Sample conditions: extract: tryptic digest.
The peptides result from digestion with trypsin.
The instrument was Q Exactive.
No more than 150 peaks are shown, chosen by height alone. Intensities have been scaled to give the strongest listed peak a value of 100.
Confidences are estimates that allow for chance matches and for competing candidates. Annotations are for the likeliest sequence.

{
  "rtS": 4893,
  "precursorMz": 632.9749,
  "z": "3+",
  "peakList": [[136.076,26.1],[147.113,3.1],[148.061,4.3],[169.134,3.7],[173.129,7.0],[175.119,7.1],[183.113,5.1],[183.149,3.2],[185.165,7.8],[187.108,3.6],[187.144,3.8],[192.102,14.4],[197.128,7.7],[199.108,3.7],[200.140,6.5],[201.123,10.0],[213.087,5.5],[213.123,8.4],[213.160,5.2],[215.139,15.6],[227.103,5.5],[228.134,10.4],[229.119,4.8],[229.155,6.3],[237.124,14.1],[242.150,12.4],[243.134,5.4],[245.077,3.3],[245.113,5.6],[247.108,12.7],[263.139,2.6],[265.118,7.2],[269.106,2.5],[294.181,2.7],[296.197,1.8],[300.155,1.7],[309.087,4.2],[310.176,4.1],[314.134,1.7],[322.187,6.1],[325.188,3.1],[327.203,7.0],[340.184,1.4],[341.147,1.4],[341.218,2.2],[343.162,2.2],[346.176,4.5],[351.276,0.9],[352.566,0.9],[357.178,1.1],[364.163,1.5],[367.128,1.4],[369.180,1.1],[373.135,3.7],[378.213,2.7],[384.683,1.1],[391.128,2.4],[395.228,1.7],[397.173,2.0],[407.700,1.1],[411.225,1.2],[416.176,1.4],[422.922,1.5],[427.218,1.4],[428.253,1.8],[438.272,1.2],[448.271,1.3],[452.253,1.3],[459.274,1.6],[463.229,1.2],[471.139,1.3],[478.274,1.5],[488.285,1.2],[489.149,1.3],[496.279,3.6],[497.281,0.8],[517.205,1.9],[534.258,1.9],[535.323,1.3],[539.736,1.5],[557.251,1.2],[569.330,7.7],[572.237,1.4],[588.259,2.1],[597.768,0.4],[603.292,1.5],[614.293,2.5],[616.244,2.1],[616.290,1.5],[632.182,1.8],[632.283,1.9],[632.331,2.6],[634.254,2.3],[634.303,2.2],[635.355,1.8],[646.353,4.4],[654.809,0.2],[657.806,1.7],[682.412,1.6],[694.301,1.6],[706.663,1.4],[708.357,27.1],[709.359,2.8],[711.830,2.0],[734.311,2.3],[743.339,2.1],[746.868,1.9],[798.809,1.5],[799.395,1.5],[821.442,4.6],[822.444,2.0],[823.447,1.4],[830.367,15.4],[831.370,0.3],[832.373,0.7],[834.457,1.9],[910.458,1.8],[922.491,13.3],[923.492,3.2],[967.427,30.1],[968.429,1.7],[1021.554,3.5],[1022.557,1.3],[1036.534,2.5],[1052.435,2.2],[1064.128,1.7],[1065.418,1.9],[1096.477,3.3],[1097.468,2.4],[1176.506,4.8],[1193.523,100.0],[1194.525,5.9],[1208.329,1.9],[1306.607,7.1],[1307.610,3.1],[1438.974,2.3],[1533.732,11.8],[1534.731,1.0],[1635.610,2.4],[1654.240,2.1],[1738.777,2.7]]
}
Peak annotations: 175.119 y1 +R, 322.187 y2 +F, 614.293 y4 +YE, 743.339 y5 +E, 830.367 y6 +S, 967.427 y7 +H, 1096.477 y8 +E, 1193.523 y9 +P, 1306.607 y10 +L, 1533.732 y12 +LN, 265.118 b2 +YT, 539.736 y8-18(2+), 1176.506 y9-17, 588.259 y9-18(2+), 247.108 b2-18, 346.176 b3-18, 237.124 a2, 173.129 int. TV-28, 183.113 int. TV-18, 185.165 int. VL-28, 199.108 int. PE-28, 200.140 int. LN-28, 201.123 int. TV, 213.160 int. VL, 227.103 int. PE, 228.134 int. LN, 325.188 int. NLP, 327.203 int. VLN, 340.184 int. LPE, 341.218 int. LNL, 364.163 int. PEH, 428.253 int. TVLN, 438.272 int. LNLP, 517.205 int. HSEY, 136.076 imm Y, 831.370 y6 M+1, 968.429 y7 M+1, 1194.525 y9 M+1, 1307.610 y10 M+1, 1534.731 y12 M+1
Candidate: YTVLNLPEHSEYEFR
Certainty: 99%
Calculated mass: 1895.9054 Da
Bonds covered: 11 of 14
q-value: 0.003
Observed mass: 1895.903 Da
Cleavage: one end was not made by the enzyme